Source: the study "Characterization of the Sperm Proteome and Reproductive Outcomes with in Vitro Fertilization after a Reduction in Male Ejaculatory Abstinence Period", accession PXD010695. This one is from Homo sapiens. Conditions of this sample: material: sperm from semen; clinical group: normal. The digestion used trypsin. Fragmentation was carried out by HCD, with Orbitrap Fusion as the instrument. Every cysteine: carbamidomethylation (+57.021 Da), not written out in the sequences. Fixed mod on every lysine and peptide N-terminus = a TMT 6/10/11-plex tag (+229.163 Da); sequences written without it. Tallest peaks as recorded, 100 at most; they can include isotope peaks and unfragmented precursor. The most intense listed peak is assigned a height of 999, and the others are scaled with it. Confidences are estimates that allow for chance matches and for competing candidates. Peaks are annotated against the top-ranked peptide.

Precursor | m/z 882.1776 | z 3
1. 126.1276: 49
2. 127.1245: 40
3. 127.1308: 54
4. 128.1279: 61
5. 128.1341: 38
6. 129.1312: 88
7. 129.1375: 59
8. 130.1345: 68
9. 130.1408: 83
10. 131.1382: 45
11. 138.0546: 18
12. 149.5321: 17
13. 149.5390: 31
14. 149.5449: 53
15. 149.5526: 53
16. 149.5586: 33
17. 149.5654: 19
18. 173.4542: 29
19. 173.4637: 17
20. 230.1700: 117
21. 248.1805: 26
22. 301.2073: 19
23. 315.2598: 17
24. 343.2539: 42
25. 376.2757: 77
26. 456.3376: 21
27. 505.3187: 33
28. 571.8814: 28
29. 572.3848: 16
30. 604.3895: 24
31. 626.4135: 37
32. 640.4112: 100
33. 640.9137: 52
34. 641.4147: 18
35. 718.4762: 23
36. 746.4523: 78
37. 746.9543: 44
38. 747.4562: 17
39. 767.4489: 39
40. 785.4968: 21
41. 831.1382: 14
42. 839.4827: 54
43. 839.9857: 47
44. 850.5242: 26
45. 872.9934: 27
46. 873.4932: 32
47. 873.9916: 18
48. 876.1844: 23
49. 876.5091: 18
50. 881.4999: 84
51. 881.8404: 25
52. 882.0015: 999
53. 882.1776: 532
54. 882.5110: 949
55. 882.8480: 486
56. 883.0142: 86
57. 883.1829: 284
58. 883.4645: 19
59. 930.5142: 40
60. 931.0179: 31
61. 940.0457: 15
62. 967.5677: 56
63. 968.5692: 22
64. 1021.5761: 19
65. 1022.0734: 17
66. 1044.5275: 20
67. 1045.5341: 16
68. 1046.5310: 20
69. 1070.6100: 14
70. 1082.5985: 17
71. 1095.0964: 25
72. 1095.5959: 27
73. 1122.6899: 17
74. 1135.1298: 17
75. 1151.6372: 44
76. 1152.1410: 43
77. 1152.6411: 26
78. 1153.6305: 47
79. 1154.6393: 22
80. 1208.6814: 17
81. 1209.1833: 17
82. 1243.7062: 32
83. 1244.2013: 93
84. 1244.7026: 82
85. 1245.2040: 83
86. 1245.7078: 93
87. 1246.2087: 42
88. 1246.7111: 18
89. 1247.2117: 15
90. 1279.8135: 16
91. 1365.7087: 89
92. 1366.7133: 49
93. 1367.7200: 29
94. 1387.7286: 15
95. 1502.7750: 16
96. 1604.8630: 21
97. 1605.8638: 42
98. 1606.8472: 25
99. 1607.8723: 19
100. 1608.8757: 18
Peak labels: y1 +K = 376.2757, y2 +E = 505.3187, y3 +V = 604.3895, y4 +Y = 767.4489, y6 +SL = 967.5677, y7 +D = 1082.5985, y8 +A = 1153.6305, y10 +PD = 1365.7087, y11 +H = 1502.7750, y12^2 +K = 930.5142, y15^2 +TVE = 1095.0964, y16^2 +I = 1151.6372, b1 +I = 343.2539, b2 +I = 456.3376, b5 +TVE = 785.4968, b6^2 +K = 571.8814, b7 +H = 1279.8135, b7^2 = 640.4112, b9^2 +PD = 746.4523, b11^2 +AD = 839.4827, b15^2 = 1070.6100, b16^2 +E = 1135.1298, a1 = 315.2598, p^3 = 882.1776, whole tag = 230.1700, tag reporter = 126.1276, tag reporter = 127.1245, tag reporter = 127.1308, tag reporter = 128.1279, tag reporter = 128.1341, tag reporter = 129.1312, tag reporter = 129.1375, tag reporter = 130.1345, tag reporter = 130.1408, tag reporter = 131.1382, b6^2 isotope = 572.3848, b7^2 isotope = 640.9137, b7^2 2nd isotope = 641.4147, b9^2 isotope = 746.9543, b9^2 2nd isotope = 747.4562, b11^2 isotope = 839.9857, p^3 isotope = 882.5110, p^3 2nd isotope = 882.8480, p^3 3rd isotope = 883.1829, y12^2 isotope = 931.0179, y6 isotope = 968.5692, y15^2 isotope = 1095.5959, y16^2 isotope = 1152.1410, y16^2 2nd isotope = 1152.6411, y8 isotope = 1154.6393, y10 isotope = 1366.7133, y10 2nd isotope = 1367.7200
Top candidate: IITVEKHPDADSLYVEK, very high
Molecular formula: C112[13C]12H201N24[15N]3O35; Error: +0.7 ppm; Backbone bonds with an ion: 12 of 16; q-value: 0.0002; Protein match: Tyrosine--tRNA ligase, cytoplasmic (YARS1, P54577); Residues: 375-391; Protein's organism: Homo sapiens